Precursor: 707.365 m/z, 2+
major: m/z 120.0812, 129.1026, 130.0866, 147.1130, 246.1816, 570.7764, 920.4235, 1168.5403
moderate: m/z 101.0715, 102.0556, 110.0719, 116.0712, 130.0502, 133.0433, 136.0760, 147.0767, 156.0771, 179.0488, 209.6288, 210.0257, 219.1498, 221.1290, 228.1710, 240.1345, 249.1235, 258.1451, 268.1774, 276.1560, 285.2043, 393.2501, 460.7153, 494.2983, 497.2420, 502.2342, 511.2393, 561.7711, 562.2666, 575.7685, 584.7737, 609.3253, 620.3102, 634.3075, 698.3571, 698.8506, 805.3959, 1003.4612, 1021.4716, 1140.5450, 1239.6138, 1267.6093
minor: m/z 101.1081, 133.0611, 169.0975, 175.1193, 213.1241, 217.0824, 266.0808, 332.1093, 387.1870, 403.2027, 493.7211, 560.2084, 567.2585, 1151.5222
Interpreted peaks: 147.1130 (y1 +K); 246.1816 (y2 +V); 393.2501 (y3 +F); 494.2983 (y4 +T); 609.3253 (y5 +D); 285.2043 (b2 +KR); 805.3959 (b6); 403.2027 (b6++); 920.4235 (b7 +D); 460.7153 (b7++); 1021.4716 (b8 +T); 511.2393 (b8++); 1168.5403 (b9 +F); 584.7737 (b9++); 1267.6093 (b10 +V); 634.3075 (b10++); 129.1026 (y1-H2O); 130.0866 (y1-NH3); 228.1710 (y2-H2O); 268.1774 (b2-NH3); 1003.4612 (b8-H2O); 502.2342 (b8-H2O++); 1151.5222 (b9-NH3); 575.7685 (b9-H2O++); 101.1081 (a1); 1140.5450 (a9); 1239.6138 (a10); 698.3571 (prec-H2O++); 698.8506 (prec-NH3++); 217.0824 (int DT); 221.1290 (int TF-CO); 249.1235 (int TF); 332.1093 (int DDT); 101.0715 (immonium Q); 120.0812 (immonium F); 136.0760 (immonium Y)
Peptide call: KRQNYDDTFVK
Reliability: 90%
Close rivals: none
Molecular formula: C62H96N18O20 | Bonds covered: 6 of 10 | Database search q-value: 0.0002 | Protein match: EF-hand domain-containing protein (BOX15_Mlig027993g1, A0A267H2Z4) | Residues whose order the peaks leave open: K1-R2, Q3-D6

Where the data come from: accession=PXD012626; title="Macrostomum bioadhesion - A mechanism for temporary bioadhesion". The sample was sourced from Macrostomum lignano. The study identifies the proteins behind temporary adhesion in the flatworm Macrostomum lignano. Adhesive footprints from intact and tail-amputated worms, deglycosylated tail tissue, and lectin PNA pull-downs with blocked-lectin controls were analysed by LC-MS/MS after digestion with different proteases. Sample conditions: strain: DV1; material: tail tissue; extract: deglycosylated. The enzyme used for digestion was Lys-N. The instrument was Q Exactive, and the fragmentation method was HCD.